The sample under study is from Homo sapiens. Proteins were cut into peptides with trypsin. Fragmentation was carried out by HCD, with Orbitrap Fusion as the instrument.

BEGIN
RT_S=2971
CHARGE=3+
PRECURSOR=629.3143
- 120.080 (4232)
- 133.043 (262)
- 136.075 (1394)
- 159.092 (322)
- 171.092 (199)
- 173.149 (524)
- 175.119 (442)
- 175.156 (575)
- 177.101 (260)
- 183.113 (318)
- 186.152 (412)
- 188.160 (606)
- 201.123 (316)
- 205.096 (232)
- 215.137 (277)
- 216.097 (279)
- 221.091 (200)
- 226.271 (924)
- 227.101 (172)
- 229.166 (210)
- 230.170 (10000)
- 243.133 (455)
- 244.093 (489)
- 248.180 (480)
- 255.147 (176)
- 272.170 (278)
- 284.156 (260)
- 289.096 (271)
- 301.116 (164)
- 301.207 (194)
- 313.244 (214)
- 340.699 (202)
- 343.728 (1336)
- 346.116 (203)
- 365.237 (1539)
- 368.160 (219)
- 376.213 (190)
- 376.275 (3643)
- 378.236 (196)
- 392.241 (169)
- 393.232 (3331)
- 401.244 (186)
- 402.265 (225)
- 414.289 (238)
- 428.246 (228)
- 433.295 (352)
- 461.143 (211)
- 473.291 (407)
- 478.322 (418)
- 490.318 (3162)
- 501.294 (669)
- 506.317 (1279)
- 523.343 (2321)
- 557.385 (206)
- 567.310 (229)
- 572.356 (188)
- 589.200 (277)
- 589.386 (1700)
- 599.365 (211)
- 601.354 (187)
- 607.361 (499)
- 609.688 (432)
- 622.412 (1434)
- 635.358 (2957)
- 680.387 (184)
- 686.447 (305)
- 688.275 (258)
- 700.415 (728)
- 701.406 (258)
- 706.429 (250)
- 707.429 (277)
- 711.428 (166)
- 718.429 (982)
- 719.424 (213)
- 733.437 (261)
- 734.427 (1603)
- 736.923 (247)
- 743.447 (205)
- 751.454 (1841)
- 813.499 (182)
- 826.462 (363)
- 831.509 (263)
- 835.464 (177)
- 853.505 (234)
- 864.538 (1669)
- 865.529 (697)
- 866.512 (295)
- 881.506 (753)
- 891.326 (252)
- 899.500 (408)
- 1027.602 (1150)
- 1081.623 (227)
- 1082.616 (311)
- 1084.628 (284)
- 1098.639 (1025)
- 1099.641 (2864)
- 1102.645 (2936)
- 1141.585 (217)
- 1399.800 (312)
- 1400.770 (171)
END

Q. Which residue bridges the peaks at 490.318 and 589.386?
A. That is a gap of 99.068, so it matches valine (V) (residue mass 99.068).

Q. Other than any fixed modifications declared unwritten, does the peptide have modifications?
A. Yes, specifically carbamidomethylation on C4 and a TMT 6/10/11-plex tag on K14.

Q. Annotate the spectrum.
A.
y1	376.275
y2	490.318
y3	589.386
y4	718.429
y5	831.509
b2	244.093
b3	301.116
b4	461.143
b5	589.200
b6	688.275
y2-NH3	473.291
y3-NH3	572.356
y4-H2O	700.415
y4-NH3	701.406
y5-H2O	813.499
b8-NH3	891.326
a2	216.097
int(GC[Carbamidomethyl]Q)	346.116
int(YGF)	368.160
immonium F	120.080
immonium C(cam)	133.043
immonium Y	136.075
cleaved tag	230.170

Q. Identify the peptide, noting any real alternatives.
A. NEGC[Carbamidomethyl]QVYGFLEVNK[TMT6plex]
Match confidence: 0.99

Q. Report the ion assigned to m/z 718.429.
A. Peak at m/z 718.429, assigned y4: the last 4 residues (EVNK), charge 1+.

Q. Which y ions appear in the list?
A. y1, y2, y3, y4 and y5.

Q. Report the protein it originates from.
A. Endoplasmic reticulum-Golgi intermediate compartment protein 3 (ERGIC3, Q9Y282), residues 196 to 209.